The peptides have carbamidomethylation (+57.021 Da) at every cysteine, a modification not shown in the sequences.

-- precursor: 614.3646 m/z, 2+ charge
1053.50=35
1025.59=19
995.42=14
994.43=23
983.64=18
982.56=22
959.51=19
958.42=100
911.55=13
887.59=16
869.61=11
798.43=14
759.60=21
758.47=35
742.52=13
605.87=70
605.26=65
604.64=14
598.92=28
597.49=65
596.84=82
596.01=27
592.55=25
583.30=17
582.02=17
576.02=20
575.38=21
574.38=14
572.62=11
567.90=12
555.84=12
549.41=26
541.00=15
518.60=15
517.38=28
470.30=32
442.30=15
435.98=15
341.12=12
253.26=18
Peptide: LRAEQISLAAR 99%
PTMs: none | Formula: C52H94N18O16 | Theoretical neutral mass: 1226.7095 Da | Precursor error: +4.2 ppm | Cleavages seen: 8 of 10 | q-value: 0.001 | Precursor neutral mass: 1226.715 Da | Order not shown by the fragments: L1-R2, Q5-I6
Assigned peaks: y5+ 517.38; y7+ 758.47; y8+ 887.59; y9+ 958.42; b3+ 341.12; b4+ 470.30; b7+ 798.43; b8+ 911.55; b9+ 982.56; b10+ 1053.50; b2-NH3+ 253.26; a4+ 442.30; p-H2O++ 605.26; y7+ iso1 759.60; y9+ iso1 959.51

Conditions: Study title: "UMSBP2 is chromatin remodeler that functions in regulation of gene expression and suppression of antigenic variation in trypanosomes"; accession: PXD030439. The specimen is from Trypanosoma brucei. Conditions of this sample: material: cell lysate; treatment: affinity pull-down with TbUMSBP2 bait; extract: high-salt eluate, SDS-PAGE gel band, tryptic digest. Digestion was done with trypsin. The measurements used LTQ Orbitrap as the mass spectrometer and CID for fragmentation. Fragment tolerance: 0.5 m/z.